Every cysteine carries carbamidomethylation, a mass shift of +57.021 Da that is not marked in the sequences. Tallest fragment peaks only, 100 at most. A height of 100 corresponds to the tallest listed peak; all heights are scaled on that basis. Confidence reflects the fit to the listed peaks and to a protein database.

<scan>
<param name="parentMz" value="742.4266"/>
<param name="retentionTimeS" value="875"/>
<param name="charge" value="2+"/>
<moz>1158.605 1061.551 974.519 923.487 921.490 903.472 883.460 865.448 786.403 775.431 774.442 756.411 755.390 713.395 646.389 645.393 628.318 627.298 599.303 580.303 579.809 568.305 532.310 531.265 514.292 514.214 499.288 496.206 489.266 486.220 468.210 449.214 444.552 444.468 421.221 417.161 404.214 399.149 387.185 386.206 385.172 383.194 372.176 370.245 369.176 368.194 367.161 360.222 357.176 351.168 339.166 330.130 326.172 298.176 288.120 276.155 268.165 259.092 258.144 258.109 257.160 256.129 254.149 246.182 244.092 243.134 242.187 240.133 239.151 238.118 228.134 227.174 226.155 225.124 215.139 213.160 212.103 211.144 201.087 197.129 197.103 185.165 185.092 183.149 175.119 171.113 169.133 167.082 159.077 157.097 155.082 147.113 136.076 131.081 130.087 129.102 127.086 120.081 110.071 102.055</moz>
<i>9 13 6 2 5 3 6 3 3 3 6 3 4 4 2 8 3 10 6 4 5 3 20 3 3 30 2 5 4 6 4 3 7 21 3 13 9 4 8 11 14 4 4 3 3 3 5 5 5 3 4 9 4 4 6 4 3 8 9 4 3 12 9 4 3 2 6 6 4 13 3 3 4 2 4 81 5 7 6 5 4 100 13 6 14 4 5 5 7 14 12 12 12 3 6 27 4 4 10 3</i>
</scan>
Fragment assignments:
147.113  y_1
276.155  y_2
404.214  y_3
532.310  y_4
645.393  y_5
774.442  y_6
903.472  y_7
974.519  y_8
1061.551  y_9
1158.605  y_10
579.809  y_10++
213.160  b_2
129.102  y_1-H2O
130.087  y_1-NH3
258.144  y_2-H2O
386.206  y_3-H2O
387.185  y_3-NH3
514.292  y_4-H2O
185.165  a_2
238.118  internal PSA-H2O
256.129  internal PSA
288.120  internal SAE
298.176  internal LPS
330.130  internal AEE
370.245  internal IKQ
372.176  internal EEI
385.172  internal PSAE
417.161  internal SAEE
499.288  internal EIKQ
514.214  internal PSAEE
627.298  internal PSAEEI
102.055  E immonium
Top candidate: IVLPSAEEIKQEK - 99%
PTMs: none; Error: +6.3 ppm; Share of listed intensity explained: 57%; Backbone bonds with an ion: 11 of 12; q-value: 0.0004; Precursor neutral mass: 1482.839 Da

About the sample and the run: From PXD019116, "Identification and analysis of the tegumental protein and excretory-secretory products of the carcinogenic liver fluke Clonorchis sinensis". The study covers Rattus norvegicus and Clonorchis sinensis. The protein sample was treated with trypsin for digestion. Analysis was carried out on LTQ Orbitrap Elite.